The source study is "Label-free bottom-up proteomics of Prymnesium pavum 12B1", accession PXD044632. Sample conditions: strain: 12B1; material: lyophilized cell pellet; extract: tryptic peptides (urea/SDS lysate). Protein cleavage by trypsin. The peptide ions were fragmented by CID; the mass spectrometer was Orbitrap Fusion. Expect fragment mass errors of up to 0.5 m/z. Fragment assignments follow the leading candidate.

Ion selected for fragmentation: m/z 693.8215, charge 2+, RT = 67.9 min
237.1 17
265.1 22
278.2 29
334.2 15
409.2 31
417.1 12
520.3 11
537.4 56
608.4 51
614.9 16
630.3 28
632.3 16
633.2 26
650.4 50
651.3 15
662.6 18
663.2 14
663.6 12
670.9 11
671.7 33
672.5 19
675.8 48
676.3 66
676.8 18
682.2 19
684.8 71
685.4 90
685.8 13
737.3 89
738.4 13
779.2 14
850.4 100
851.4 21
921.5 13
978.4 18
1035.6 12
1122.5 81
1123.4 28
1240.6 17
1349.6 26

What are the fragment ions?
  278.2 y2 +MK
  409.2 y3 +M
  537.4 y4 +Q
  608.4 y5 +A
  737.3 y6 +E
  850.4 y7 +I
  921.5 y8 +A
  1035.6 y9 +N
  1122.5 y10 +S
  265.1 b2 +YT
  650.4 b6
  779.2 b7 +E
  978.4 b9 +AQ
  1240.6 b11 +MM
  334.2 b3-H2O
  632.3 b6-H2O
  633.2 b6-NH3
  237.1 a2
  520.3 y4-NH3 or b5-NH3
  684.8 p-H2O^2
  651.3 b6 13C
  738.4 y6 13C
  851.4 y7 13C
  1123.4 y10 13C

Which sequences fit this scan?
YTSNAIEAQMMK
Estimated confidence: confident

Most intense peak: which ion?
Peak at m/z 850.4, assigned y7: the last 7 residues (IEAQMMK), charge 1+.

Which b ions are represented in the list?
b2, b6, b7, b9 and b11.

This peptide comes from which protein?
Trafficking protein particle complex subunit 8 (AB1Y20_001120, A0AB34K6S9), residues 342 to 353.